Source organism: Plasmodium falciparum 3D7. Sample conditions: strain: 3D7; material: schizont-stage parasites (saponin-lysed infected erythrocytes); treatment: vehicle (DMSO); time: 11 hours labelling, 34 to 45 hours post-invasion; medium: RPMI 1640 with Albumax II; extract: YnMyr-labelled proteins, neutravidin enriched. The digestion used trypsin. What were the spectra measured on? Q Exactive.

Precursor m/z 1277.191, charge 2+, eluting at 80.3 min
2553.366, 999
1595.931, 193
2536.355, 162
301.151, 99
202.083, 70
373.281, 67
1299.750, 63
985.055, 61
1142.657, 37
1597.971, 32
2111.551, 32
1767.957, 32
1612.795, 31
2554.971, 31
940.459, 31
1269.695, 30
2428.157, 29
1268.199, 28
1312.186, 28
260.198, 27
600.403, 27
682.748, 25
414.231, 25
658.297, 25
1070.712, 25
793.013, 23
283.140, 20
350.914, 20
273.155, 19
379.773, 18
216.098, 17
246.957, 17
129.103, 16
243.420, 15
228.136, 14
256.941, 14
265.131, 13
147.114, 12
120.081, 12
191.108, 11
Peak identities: 129.103 is y1-H2O, 147.114 is y1, 202.083 is b2, 260.198 is y2, 273.155 is a3, 283.140 is b3-H2O, 301.151 is b3, 373.281 is y3, 414.231 is b4, 600.403 is y5, 1142.657 is y11, 1268.199 is precursor-H2O²⁺, 1595.931 is y15, 1767.957 is y17, 2553.366 is precursor
Proposed peptides:
- NSVIGDTVGDPLKDTSGPSLNILIK (prob. 90%)
Elemental formula: C111H189N29O39; Theoretical neutral mass: 2552.3697 Da; Intensity explained: 68%; Organism: Plasmodium falciparum; Precursor neutral mass: 2552.367 Da; Stretches of unproven order: N1-S2, G5-V8, G9-D10, P11-D14, T15-L20, N21-I22